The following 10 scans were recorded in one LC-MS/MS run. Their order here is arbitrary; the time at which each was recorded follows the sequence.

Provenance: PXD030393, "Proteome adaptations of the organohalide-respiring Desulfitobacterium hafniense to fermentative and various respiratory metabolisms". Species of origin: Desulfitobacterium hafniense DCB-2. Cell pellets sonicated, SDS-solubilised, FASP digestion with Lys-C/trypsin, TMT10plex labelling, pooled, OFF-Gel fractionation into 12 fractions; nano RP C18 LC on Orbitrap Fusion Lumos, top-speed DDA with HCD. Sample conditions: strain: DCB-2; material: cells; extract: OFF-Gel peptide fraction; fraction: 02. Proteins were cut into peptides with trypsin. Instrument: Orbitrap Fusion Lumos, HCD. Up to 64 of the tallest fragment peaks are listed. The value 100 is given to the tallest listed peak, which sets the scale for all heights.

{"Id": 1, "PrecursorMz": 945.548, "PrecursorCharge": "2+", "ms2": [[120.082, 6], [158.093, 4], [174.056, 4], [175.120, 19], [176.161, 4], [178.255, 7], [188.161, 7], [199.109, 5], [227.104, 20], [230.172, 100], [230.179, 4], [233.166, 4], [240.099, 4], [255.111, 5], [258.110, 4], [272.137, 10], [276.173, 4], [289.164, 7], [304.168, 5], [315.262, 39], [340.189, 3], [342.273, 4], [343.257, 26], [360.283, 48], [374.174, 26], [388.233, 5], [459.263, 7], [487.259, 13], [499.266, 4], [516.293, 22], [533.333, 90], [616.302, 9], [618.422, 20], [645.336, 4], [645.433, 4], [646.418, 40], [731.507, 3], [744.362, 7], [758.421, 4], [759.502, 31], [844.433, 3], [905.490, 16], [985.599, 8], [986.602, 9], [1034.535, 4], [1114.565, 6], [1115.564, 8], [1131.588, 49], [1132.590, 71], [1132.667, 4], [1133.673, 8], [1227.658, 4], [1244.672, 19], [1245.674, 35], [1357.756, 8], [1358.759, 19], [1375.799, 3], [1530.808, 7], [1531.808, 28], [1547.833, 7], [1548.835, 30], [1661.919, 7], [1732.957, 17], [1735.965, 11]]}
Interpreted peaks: 175.120 [y1], 289.164 [y2], 388.233 [y3], 516.293 [y4], 645.336 [y5], 758.421 [y6], 905.490 [y7], 1034.535 [y8], 1131.588 [y9], 1244.672 [y10], 1357.756 [y11], 1547.833 [y12], 343.257 [b1], 533.333 [b2], 646.418 [b3], 759.502 [b4], 985.599 [b6], 1132.667 [b7], 158.093 [y1-NH3], 272.137 [y2-NH3], 499.266 [y4-NH3], 1114.565 [y9-NH3], 1530.808 [y12-NH3], 315.262 [a1], 618.422 [a3], 731.507 [a4], 199.109 [internal-PE-CO], 227.104 [internal-PE], 240.099 [internal-EQ-H2O], 258.110 [internal-EQ], 276.173 [internal-W[+3.9949]I-CO], 304.168 [internal-W[+3.9949]I], 340.189 [internal-LPE], 374.174 [internal-PEF], 487.259 [internal-LPEF], 616.302 [internal-PEFIE], 744.362 [internal-PEFIEQ], 120.082 [immonium F], 230.172 [whole tag], 986.602 [b6 isotope], 1115.564 [y9-NH3 isotope]
Potential peptides:
1. [+229.1629]-IW[+3.9949]ILPEFIEQVNR [90%]
Eluted at 126.2 min

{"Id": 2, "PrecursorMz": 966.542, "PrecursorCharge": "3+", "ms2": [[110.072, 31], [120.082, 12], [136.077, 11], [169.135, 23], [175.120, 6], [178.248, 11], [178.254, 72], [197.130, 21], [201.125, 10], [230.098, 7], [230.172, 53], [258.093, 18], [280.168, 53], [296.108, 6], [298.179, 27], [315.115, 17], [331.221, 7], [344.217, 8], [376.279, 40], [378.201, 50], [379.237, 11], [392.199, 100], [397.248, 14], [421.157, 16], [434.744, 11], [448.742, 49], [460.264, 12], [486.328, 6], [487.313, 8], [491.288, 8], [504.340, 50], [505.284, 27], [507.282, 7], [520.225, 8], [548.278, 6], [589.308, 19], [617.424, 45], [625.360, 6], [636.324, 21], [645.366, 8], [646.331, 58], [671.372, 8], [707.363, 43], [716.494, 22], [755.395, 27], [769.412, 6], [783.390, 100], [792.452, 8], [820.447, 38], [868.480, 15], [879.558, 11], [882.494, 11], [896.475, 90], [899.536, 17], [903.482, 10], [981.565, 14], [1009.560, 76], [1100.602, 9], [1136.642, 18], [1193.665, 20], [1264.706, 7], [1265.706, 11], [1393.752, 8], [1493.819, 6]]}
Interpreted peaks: 376.279 [y1], 504.340 [y2], 617.424 [y3], 716.494 [y4], 879.558 [y5], 1136.642 [y7], 1193.665 [y8], 1264.706 [y9], 1393.752 [y10], 331.221 [b1], 460.264 [b2], 589.308 [b3], 646.331 [b4], 783.390 [b5], 392.199 [b5++], 896.475 [b6], 448.742 [b6++], 1009.560 [b7], 505.284 [b7++], 486.328 [y2-H2O], 487.313 [y2-NH3], 755.395 [a5], 868.480 [a6], 981.565 [a7], 169.135 [internal-PV-CO], 197.130 [internal-PV], 201.125 [internal-VT], 230.098 [internal-PC[+57.0215]-CO], 258.093 [internal-PC[+57.0215]], 280.168 [internal-PVT-H2O], 298.179 [internal-PVT], 315.115 [internal-GPC[+57.0215]], 397.248 [internal-PVTV], 421.157 [internal-PC[+57.0215]Y], 520.225 [internal-PC[+57.0215]YV], 625.360 [internal-PVTVVE], 110.072 [immonium H], 136.077 [immonium Y], 230.172 [whole tag]
Potential peptides:
1. [+229.1629]-TEEGHLIPVTVVEAGPC[+57.0215]YVIQK[+229.1629] [99%]
Eluted at 102.4 min

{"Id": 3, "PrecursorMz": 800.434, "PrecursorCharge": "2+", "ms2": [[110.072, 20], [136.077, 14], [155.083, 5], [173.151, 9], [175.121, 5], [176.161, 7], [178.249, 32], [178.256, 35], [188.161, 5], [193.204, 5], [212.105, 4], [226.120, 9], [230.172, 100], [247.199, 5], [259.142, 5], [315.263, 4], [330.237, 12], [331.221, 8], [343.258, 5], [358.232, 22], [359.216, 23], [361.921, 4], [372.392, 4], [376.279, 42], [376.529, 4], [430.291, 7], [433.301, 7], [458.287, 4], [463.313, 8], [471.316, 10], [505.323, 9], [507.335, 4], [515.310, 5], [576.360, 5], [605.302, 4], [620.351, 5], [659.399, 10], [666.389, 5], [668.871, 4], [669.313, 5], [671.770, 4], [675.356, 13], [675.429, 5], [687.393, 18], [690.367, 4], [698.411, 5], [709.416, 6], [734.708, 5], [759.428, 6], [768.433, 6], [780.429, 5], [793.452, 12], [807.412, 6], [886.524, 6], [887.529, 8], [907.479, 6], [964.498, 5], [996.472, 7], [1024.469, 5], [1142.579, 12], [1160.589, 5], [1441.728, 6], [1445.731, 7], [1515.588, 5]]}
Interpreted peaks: 376.279 [y1], 463.313 [y2], 793.452 [y5], 1142.579 [y8], 359.216 [b1], 458.287 [b2], 515.310 [b3], 807.412 [b5], 1024.469 [b7], 331.221 [a1], 430.291 [a2], 996.472 [a7], 136.077 [immonium Y], 230.172 [whole tag]
Potential peptides:
1. [+229.1629]-EVGYEGC[+57.0215]LSK[+229.1629] [99%]
Eluted at 74.1 min

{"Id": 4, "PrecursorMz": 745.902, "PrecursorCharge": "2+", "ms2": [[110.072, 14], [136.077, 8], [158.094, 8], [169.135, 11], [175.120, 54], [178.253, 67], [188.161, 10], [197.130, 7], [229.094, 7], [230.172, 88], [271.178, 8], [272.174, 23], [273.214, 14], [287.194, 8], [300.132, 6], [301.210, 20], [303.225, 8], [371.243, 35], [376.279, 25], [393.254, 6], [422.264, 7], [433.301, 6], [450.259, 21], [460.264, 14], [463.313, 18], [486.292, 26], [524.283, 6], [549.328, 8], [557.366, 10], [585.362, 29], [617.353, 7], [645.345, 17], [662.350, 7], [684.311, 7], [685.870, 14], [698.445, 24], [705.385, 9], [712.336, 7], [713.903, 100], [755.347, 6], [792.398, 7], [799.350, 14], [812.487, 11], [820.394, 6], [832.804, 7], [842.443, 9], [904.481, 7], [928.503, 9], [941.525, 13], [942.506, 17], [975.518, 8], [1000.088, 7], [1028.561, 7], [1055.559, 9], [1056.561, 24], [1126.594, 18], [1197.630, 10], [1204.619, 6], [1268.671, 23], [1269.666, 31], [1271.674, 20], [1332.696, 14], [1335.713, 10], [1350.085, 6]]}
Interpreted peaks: 175.120 [y1], 301.210 [b1], 486.292 [b3], 585.362 [b4], 698.445 [b5], 812.487 [b6], 941.525 [b7], 1056.561 [b8], 158.094 [y1-NH3], 271.178 [y2-NH3], 371.243 [y3-CH4SO], 842.443 [y7-CH4SO], 1055.559 [y9-CH4SO], 1126.594 [y10-CH4SO], 273.214 [a1], 557.366 [a4], 1028.561 [a8], 713.903 [precursor-CH4SO++], 230.172 [whole tag]
Potential peptides:
1. [+229.1629]-AANVLNEDM[+15.9949]IR [99%]
Eluted at 73.3 min

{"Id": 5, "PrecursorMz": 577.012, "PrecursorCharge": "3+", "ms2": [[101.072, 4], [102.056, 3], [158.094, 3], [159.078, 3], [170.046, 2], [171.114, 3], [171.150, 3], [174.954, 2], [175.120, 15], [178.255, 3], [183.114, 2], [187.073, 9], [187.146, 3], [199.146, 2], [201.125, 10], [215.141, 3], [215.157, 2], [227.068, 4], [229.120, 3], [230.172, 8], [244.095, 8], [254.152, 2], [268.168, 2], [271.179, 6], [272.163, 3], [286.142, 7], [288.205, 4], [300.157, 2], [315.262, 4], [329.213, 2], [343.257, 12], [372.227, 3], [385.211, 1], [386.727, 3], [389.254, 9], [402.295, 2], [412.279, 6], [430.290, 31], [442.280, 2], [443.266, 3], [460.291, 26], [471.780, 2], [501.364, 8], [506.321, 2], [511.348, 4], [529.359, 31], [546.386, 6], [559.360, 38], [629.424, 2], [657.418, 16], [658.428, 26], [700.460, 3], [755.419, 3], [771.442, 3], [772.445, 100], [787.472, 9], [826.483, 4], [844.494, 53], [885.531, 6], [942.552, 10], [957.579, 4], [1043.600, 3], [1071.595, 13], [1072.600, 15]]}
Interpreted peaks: 175.120 [y1], 288.205 [y2], 389.254 [y3], 460.291 [y4], 559.360 [y5], 658.428 [y6], 787.472 [y7], 844.494 [y8], 957.579 [y9], 1072.600 [y10], 343.257 [b1], 430.290 [b2], 529.359 [b3], 657.418 [b4], 772.445 [b5], 885.531 [b6], 942.552 [b7], 1071.595 [b8], 158.094 [y1-NH3], 271.179 [y2-NH3], 372.227 [y3-NH3], 442.280 [y4-H2O], 443.266 [y4-NH3], 826.483 [y8-H2O], 412.279 [b2-H2O], 511.348 [b3-H2O], 755.419 [b5-NH3], 315.262 [a1], 402.295 [a2], 501.364 [a3], 629.424 [a4], 1043.600 [a8], 159.078 [internal-GE-CO], 171.114 [internal-IG], 171.150 [internal-VV-CO], 187.073 [internal-GE], 187.146 [internal-TL-CO], 199.146 [internal-VV], 201.125 [internal-DI-CO], 215.141 [internal-TL], 229.120 [internal-DI], 244.095 [internal-QD], 254.152 [internal-VAT-H2O], 272.163 [internal-VAT], 286.142 [internal-DIG], 300.157 [internal-IGE], 385.211 [internal-GEVV], 101.072 [immonium Q], 102.056 [immonium E], 230.172 [whole tag]
Potential peptides:
1. [+229.1629]-LSVQDIGEVVATLR [99%]
Eluted at 120.4 min

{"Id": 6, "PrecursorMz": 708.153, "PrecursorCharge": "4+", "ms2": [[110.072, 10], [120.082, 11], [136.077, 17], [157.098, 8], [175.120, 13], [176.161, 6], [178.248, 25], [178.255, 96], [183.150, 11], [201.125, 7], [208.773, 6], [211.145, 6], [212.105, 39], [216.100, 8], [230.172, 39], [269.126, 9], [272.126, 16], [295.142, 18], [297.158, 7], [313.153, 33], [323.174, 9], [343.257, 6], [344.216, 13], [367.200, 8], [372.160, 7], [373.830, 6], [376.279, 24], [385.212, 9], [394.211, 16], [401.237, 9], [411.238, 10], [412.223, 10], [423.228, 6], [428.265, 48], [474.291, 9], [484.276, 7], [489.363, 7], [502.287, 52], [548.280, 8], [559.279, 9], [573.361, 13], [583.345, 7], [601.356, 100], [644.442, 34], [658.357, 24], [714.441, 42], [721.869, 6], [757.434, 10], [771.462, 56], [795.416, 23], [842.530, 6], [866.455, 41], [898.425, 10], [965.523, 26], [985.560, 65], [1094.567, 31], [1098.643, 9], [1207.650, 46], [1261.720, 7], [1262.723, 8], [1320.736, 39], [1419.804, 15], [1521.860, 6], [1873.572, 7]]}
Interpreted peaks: 175.120 [y1], 428.265 [y4], 658.357 [y6], 795.416 [y7], 866.455 [y8], 965.523 [y9], 1094.567 [y10], 1207.650 [y11], 1320.736 [y12], 1419.804 [y13], 344.216 [b1], 401.237 [b2], 502.287 [b3], 601.356 [b4], 714.441 [b5], 771.462 [b6], 985.560 [b8], 1098.643 [b9], 411.238 [y4-NH3], 484.276 [b3-H2O], 583.345 [b4-H2O], 474.291 [a3], 573.361 [a4], 157.098 [internal-GV], 183.150 [internal-LP-CO], 201.125 [internal-TV], 211.145 [internal-LP], 212.105 [internal-PN], 216.100 [internal-NT], 272.126 [internal-GVD], 295.142 [internal-PNT-H2O], 313.153 [internal-PNT], 385.212 [internal-IGVD], 412.223 [internal-PNTV], 110.072 [immonium H], 230.172 [whole tag]
Potential peptides:
1. [+229.1629]-NGTVIGVDLPNTVILEVAHTEPGVR [99%]
Eluted at 113.8 min

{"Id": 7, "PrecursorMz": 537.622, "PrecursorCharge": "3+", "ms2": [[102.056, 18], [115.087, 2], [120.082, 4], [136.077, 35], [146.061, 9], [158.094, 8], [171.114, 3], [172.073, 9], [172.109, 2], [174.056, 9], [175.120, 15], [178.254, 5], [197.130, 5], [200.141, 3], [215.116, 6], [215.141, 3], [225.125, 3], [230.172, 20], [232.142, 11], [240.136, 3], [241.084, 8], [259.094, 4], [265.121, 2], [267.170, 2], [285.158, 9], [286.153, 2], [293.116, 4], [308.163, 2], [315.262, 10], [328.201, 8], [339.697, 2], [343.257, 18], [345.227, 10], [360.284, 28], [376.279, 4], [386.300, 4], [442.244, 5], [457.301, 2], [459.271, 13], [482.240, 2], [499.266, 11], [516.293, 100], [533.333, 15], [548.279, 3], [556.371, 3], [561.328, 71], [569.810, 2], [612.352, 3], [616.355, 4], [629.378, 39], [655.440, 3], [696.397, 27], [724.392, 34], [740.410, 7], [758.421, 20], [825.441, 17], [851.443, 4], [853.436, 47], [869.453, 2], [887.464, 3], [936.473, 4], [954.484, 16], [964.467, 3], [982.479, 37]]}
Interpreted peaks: 175.120 [y1], 232.142 [y2], 345.227 [y3], 459.271 [y4], 516.293 [y5], 629.378 [y6], 758.421 [y7], 887.464 [y8], 343.257 [b1], 561.328 [b2], 724.392 [b3], 853.436 [b4], 982.479 [b5], 158.094 [y1-NH3], 215.116 [y2-NH3], 328.201 [y3-NH3], 442.244 [y4-NH3], 499.266 [y5-NH3], 612.352 [y6-NH3], 740.410 [y7-H2O], 869.453 [y8-H2O], 964.467 [b5-H2O], 315.262 [a1], 533.333 [a2], 696.397 [a3], 825.441 [a4], 954.484 [a5], 171.114 [internal-LG], 172.073 [internal-GN], 241.084 [internal-EE-H2O], 259.094 [internal-EE], 265.121 [internal-YE-CO], 285.158 [internal-LGN], 293.116 [internal-YE], 102.056 [immonium E], 136.077 [immonium Y], 230.172 [whole tag]
Potential peptides:
1. [+229.1629]-IW[+31.9898]YEELGNLGR [90%]
Eluted at 99.1 min

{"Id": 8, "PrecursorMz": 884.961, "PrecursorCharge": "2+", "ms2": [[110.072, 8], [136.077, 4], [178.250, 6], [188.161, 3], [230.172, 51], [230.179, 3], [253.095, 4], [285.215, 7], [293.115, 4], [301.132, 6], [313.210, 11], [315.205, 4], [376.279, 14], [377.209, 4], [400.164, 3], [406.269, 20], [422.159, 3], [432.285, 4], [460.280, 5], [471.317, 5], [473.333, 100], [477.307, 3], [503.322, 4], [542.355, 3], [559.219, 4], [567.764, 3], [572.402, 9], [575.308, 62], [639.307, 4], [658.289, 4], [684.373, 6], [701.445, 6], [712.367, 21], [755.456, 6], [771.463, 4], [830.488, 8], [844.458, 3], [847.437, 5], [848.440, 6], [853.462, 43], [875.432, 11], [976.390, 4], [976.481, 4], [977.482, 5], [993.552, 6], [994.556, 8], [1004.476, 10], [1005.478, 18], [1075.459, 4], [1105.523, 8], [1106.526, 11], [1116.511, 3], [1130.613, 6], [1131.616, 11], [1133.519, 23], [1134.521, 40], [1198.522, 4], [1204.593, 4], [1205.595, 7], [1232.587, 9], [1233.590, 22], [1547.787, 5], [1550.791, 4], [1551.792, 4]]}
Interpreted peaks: 376.279 [y1], 473.333 [y2], 572.402 [y3], 701.445 [y4], 830.488 [y5], 993.552 [y6], 1130.613 [y7], 377.209 [b1], 639.307 [b3], 460.280 [b2-CH4SO], 575.308 [b3-CH4SO], 712.367 [b4-CH4SO], 875.432 [b5-CH4SO], 1004.476 [b6-CH4SO], 1133.519 [b7-CH4SO], 1232.587 [b8-CH4SO], 400.164 [internal-FDH], 422.159 [internal-YEE], 559.219 [internal-HYEE], 110.072 [immonium H], 136.077 [immonium Y], 230.172 [whole tag], 994.556 [y6 isotope]
Potential peptides:
1. [+229.1629]-M[+15.9949]FDHYEEVPK[+229.1629] [99%]
Eluted at 70.6 min

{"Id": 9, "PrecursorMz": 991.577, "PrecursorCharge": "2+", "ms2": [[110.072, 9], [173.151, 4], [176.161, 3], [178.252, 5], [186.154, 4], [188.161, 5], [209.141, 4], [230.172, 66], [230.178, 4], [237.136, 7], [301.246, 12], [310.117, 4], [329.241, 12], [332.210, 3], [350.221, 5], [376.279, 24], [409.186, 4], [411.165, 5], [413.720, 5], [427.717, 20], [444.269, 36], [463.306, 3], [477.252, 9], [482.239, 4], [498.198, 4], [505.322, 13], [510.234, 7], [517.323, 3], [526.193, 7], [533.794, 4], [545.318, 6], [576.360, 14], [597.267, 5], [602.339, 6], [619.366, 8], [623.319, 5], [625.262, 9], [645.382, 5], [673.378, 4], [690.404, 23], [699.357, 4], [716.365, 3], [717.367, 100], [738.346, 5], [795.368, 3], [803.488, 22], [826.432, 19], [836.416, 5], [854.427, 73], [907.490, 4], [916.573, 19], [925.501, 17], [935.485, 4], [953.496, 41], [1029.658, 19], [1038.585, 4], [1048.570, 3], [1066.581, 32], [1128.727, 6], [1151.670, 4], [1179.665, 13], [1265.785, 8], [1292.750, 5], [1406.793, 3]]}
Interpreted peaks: 376.279 [y1], 505.322 [y2], 576.360 [y3], 690.404 [y4], 803.488 [y5], 916.573 [y6], 1029.658 [y7], 1128.727 [y8], 1265.785 [y9], 329.241 [b1], 444.269 [b2], 545.318 [b3], 602.339 [b4], 717.367 [b5], 854.427 [b6], 953.496 [b7], 477.252 [b7++], 1066.581 [b8], 533.794 [b8++], 1179.665 [b9], 1292.750 [b10], 1406.793 [b11], 673.378 [y4-NH3], 699.357 [b5-H2O], 836.416 [b6-H2O], 935.485 [b7-H2O], 1048.570 [b8-H2O], 301.246 [a1], 517.323 [a3], 826.432 [a6], 925.501 [a7], 1038.585 [a8], 1151.670 [a9], 209.141 [internal-HV-CO], 237.136 [internal-HV], 310.117 [internal-GDH], 350.221 [internal-HVI], 409.186 [internal-GDHV], 411.165 [internal-TGDH], 463.306 [internal-HVII], 110.072 [immonium H], 230.172 [whole tag]
Potential peptides:
1. [+229.1629]-VDTGDHVIIINAEK[+229.1629] [99%]
Eluted at 82.2 min

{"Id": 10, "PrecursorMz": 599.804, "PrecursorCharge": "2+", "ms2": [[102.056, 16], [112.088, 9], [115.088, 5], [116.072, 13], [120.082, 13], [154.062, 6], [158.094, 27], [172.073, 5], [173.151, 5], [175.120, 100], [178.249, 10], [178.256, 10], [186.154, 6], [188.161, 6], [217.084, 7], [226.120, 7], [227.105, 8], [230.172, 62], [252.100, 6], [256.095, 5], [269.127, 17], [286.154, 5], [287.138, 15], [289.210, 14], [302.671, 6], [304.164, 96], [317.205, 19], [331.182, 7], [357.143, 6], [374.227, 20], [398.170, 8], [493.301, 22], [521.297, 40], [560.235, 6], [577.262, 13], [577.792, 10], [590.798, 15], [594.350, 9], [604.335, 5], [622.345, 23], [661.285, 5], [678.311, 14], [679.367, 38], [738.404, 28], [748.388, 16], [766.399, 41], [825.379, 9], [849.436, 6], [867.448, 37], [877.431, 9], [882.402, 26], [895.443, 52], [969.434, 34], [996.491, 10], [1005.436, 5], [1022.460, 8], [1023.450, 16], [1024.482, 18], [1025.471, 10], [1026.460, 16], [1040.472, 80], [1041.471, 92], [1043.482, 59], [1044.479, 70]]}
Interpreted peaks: 175.120 [y1], 304.164 [y2], 577.262 [y5], 678.311 [y6], 825.379 [y7], 882.402 [y8], 317.205 [b1], 374.227 [b2], 521.297 [b3], 622.345 [b4], 679.367 [b5], 766.399 [b6], 895.443 [b7], 1024.482 [b8], 158.094 [y1-NH3], 286.154 [y2-H2O], 287.138 [y2-NH3], 560.235 [y5-NH3], 661.285 [y6-NH3], 604.335 [b4-H2O], 748.388 [b6-H2O], 877.431 [b7-H2O], 289.210 [a1], 493.301 [a3], 594.350 [a4], 738.404 [a6], 867.448 [a7], 996.491 [a8], 590.798 [precursor-H2O++], 217.084 [internal-SE], 102.056 [immonium E], 112.088 [immonium R-NH3], 120.082 [immonium F], 230.172 [whole tag]
Potential peptides:
1. [+229.1629]-SGFTGSEER [99%]
Eluted at 51.0 min